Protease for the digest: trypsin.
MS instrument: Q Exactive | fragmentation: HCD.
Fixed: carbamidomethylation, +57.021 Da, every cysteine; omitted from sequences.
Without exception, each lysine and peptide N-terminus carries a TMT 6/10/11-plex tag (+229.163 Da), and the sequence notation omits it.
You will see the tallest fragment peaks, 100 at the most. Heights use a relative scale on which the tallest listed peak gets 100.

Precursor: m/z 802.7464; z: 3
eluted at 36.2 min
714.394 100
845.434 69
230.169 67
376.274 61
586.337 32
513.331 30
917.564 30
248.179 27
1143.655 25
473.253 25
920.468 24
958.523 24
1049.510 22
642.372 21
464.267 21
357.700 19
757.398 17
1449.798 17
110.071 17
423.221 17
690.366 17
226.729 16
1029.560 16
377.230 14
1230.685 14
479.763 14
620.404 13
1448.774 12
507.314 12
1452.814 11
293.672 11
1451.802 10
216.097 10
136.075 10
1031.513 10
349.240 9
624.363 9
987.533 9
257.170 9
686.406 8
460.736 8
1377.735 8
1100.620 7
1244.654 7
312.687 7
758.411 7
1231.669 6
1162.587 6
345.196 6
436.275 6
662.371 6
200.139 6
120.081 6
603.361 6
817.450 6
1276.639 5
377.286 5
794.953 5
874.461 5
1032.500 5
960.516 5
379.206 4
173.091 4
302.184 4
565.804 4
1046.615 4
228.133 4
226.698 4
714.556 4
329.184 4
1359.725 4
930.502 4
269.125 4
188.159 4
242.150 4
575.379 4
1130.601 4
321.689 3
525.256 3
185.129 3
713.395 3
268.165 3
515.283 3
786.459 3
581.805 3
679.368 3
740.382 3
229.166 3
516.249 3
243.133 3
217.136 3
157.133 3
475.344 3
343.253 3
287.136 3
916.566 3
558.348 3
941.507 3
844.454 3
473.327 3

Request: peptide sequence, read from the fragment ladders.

With a charge of 3+, the precursor at m/z 802.7464 amounts to 2405.217 Da as a neutral molecule.

y series, C-terminal end first, starting from the mass of water plus a proton (19.018):
y1 376.274: +357.256 = K(+229.16)
y2 513.331: +137.057 = H
y3 642.372: +129.041 = E
y4 757.398: +115.026 = D
y5 920.468: +163.070 = Y
y6 1049.510: +129.042 = E
y7 1162.587: +113.077 = L/I
y8 1276.639: +114.052 = N
The gap from the last y ion to the whole peptide (MH+) is 1129.59, which corresponds to a gap, not read here

For the b series, read from the N-terminus and start from a proton (1.007):
b1 345.196: +344.189 = D with the terminal +229.16
b(n) 473.253: +128.057 = a gap (could be Q, or A + G, in either order)
b(n) 586.337: +113.084 = L/I
b(n) 714.394: +128.057 = Q
b(n) 845.434: +131.040 = M
b(n) 958.523: +113.089 = L/I
b(n) 1029.560: +71.037 = A
b(n) 1130.601: +101.041 = T
b(n) 1244.654: +114.053 = N

The steps fix D<128.057>LQMLATNLEYDEHK, where a mass stands for residues that they leave open. L is written for L/I.

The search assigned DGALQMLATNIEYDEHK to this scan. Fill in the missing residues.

128.057 = GA (calculated 128.059)
Total: 2405.230 Da calculated, 2405.217 Da from the precursor.

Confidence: 0.99
Identified fragments: 376.274 -> y1, 513.331 -> y2, 257.170 -> y2^2, 642.372 -> y3, 321.689 -> y3^2, 757.398 -> y4, 379.206 -> y4^2, 920.468 -> y5, 460.736 -> y5^2, 1049.510 -> y6, 525.256 -> y6^2, 1162.587 -> y7, 581.805 -> y7^2, 1276.639 -> y8, 1031.513 -> y16^2, 345.196 -> b1, 473.253 -> b3, 586.337 -> b4, 714.394 -> b5, 845.434 -> b6, 958.523 -> b7, 1029.560 -> b8, 1130.601 -> b9, 1244.654 -> b10, 624.363 -> y3-H2O, 312.687 -> y3-H2O^2, 740.382 -> y4-NH3, 1032.500 -> y6-NH3, 516.249 -> y6-H2O^2, 941.507 -> b7-NH3, 558.348 -> a4, 686.406 -> a5, 817.450 -> a6, 157.133 -> internal-AL-CO, 173.091 -> internal-AT, 185.129 -> internal-AL, 200.139 -> internal-NI-CO, 216.097 -> internal-TN, 228.133 -> internal-NI, 242.150 -> internal-LQ, 243.133 -> internal-IE, 269.125 -> internal-ATN-H2O, 287.136 -> internal-ATN, 329.184 -> internal-TNI, 110.071 -> H immonium, 136.075 -> Y immonium, 230.169 -> intact tag, 758.411 -> y4 isotope